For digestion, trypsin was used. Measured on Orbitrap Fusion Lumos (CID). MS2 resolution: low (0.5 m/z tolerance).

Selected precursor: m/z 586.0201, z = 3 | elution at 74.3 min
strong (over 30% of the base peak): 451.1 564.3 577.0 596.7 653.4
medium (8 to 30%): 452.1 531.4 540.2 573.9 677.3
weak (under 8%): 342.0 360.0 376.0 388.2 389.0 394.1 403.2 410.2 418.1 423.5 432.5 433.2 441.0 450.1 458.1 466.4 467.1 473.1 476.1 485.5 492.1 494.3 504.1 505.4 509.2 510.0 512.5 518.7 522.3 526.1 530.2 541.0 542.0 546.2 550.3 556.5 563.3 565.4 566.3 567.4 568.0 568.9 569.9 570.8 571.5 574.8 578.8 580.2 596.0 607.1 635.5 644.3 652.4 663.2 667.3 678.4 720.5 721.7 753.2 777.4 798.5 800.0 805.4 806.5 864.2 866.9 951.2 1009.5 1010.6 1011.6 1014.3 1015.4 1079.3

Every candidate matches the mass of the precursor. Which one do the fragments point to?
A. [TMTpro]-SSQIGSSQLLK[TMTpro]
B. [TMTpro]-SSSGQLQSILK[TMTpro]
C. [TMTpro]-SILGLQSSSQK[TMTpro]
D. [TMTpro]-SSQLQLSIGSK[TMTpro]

[TMTpro]-SSQIGSSQLLK[TMTpro], listed as A.

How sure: 0.99
Interpreted peaks:
389.0  b5++
432.5  b6++
451.1  y1 or a2
467.1  b7-H2O++
476.1  b7++
531.4  b8-H2O++
540.2  b8++
564.3  y2
565.4  y2 M+1
596.7  b9++
607.1  b3
644.3  b10-H2O++
653.4  b10++
677.3  y3
678.4  y3 M+1
864.2  b6